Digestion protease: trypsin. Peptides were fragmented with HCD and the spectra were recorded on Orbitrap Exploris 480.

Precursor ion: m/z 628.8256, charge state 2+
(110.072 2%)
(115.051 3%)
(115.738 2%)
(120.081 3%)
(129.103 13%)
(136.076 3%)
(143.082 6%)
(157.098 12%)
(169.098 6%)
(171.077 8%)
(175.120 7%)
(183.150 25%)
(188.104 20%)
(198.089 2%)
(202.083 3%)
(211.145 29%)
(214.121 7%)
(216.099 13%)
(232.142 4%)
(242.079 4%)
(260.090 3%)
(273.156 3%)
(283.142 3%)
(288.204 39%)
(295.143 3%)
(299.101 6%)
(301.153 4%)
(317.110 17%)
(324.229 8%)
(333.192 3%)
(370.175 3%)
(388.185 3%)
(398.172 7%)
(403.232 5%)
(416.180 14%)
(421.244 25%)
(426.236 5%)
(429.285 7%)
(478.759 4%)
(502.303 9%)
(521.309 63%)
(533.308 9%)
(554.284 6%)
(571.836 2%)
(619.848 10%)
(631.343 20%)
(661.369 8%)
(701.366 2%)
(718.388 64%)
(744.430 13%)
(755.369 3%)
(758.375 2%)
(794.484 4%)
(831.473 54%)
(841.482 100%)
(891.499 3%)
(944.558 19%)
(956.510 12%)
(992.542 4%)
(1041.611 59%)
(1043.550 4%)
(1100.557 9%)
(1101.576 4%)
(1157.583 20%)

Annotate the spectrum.
y1 +R	175.120
y2 +I	288.204
y3 +D	403.232
y4 +V	502.303
y5 +E	631.343
y6 +I	744.430
y7 +P	841.482
y7^2	421.244
y8 +D	956.510
y8^2	478.759
y9 +S	1043.550
y10 +G	1100.557
y11 +G	1157.583
b2 +VG	157.098
b3 +G	214.121
b4 +S	301.153
b5 +D	416.180
b8 +PIE	755.369
b4-H2O	283.142
b5-H2O	398.172
a2	129.103
a4	273.156
a5	388.185
int. GGS	202.083
int. GSD-H2O	242.079
int. GSD	260.090
int. GGSD	317.110
int. PIEVD	554.284

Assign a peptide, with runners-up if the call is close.
VGGSDPIEVDIR, 0.90
Likely interfering peptide: NTPLLGQSLTGR (2+), giving b2 216.099, y2 232.142, y3 333.192, b4 426.236, y5 533.308, y6 661.369, y7 718.388, y8 831.473, y9 944.558, y10 1041.611